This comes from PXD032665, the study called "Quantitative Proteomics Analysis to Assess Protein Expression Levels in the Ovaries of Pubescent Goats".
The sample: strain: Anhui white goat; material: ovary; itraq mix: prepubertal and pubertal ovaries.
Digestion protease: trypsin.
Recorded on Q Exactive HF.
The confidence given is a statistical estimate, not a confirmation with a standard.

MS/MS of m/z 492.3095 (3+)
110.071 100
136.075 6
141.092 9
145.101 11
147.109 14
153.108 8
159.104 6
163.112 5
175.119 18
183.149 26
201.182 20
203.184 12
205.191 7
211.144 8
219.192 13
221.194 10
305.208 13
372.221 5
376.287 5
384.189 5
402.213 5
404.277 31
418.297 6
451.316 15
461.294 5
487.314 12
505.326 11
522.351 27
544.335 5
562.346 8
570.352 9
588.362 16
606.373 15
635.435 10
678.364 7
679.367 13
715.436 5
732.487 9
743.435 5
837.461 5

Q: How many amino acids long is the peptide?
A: 8 residues.

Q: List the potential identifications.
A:
1. (itraq8)-VTTHPLAK(itraq8)	99%

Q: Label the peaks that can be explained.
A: 110.071: imm(H), 183.149: internal-PL-CO, 211.144: internal-PL, 372.221: b4^2, 376.287: a1, 404.277: b1, 451.316: y1, 487.314: b2-H2O, 505.326: b2, 522.351: y2, 588.362: b3-H2O, 606.373: b3, 635.435: y3, 715.436: a4, 732.487: y4, 743.435: b4

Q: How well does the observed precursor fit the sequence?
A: By calculation the m/z is 492.3116, which means an error of -4.2 ppm.

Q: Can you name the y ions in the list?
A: y1, y2, y3 and y4.

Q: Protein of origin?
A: protein deglycase (A0A8C2RPP3), residues 123 to 130 (shared; other genes: 3).

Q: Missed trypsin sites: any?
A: No.